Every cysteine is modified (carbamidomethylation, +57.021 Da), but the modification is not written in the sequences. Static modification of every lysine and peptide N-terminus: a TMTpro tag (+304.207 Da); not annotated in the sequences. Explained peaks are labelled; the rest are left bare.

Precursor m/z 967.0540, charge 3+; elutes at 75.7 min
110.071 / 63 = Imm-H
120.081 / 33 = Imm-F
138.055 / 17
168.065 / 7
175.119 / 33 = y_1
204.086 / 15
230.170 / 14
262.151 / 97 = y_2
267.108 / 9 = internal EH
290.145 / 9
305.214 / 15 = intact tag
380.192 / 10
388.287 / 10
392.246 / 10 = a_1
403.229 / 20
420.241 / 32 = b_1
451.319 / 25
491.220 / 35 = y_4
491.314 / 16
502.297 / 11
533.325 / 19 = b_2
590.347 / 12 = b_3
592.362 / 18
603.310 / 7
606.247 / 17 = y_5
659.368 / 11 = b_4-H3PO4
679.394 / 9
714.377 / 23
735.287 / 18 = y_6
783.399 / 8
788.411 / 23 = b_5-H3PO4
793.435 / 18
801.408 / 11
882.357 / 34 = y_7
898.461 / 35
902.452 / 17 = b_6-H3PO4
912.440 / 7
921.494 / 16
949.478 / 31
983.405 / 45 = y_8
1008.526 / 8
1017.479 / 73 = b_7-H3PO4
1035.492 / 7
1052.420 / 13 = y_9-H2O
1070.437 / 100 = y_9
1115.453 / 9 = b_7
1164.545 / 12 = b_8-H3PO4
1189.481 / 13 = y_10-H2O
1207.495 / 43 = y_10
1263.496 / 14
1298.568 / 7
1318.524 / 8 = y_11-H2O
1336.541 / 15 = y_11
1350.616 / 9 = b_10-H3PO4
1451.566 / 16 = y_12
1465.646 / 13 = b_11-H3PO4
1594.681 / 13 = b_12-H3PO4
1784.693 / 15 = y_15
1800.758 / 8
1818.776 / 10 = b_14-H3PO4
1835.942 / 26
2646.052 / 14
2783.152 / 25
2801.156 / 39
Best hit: DIGS[+79.9663]ENDFADDEHSTFEDNDSR
Estimated confidence: 0.99
Modifications: phosphorylation on S4
Formula: C109[13C]7H169N30[15N]2O53P
Precursor error: -0.8 ppm
Neutral mass: 2898.140 Da
Order taken from the database: S4-D7, F8-D10, N19-D20

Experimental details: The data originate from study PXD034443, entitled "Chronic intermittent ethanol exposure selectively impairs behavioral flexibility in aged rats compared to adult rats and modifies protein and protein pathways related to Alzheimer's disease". This one is from Rattus norvegicus. Experimental condition: material: hippocampus; time: aged (70 weeks old at start); extract: phosphopeptide enrichment; tmt mix: ethanol gavage and water gavage rats; fraction: 11. Proteins were cut into peptides with trypsin. Spectra were acquired on Q Exactive HF.